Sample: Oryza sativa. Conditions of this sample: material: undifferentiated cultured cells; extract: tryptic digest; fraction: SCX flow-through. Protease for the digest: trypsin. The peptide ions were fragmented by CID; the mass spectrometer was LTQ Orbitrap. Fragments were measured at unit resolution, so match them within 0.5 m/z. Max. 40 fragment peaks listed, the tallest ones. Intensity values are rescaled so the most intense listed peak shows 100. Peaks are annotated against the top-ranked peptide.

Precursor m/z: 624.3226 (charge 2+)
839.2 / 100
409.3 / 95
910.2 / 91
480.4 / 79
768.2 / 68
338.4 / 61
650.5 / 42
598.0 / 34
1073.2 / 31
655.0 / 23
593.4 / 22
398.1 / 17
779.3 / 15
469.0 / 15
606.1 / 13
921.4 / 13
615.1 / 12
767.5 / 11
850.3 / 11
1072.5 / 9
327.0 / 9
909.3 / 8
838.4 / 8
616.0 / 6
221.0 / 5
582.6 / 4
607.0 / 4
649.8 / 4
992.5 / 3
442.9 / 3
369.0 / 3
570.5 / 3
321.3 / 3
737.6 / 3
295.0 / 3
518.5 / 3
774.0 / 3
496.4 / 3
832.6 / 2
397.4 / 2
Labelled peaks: 338.4 y2 +YR; 409.3 y3 +A; 480.4 y4 +A; 593.4 y5 +L; 650.5 y6 +G; 779.3 y7 +E; 850.3 y8 +A; 921.4 y9 +A; 992.5 y10 +A; 327.0 b4; 398.1 b5 +A; 469.0 b6 +A; 598.0 b7 +E; 655.0 b8 +G; 768.2 b9 +L; 839.2 b10 +A; 910.2 b11 +A; 1073.2 b12 +Y; 615.1 parent-H2O++
Top candidate: [Acetyl]-AAAAAAEGLAAYR
Reliability: 99%
Other possibilities: none
Mods: acetylation on the N-terminus
Formula: C54H86N16O18
Calculated monoisotopic mass: 1246.6306 Da
Precursor mass error: +0.0 ppm
Backbone bonds with an ion: 10 of 12
Measured neutral mass: 1246.631 Da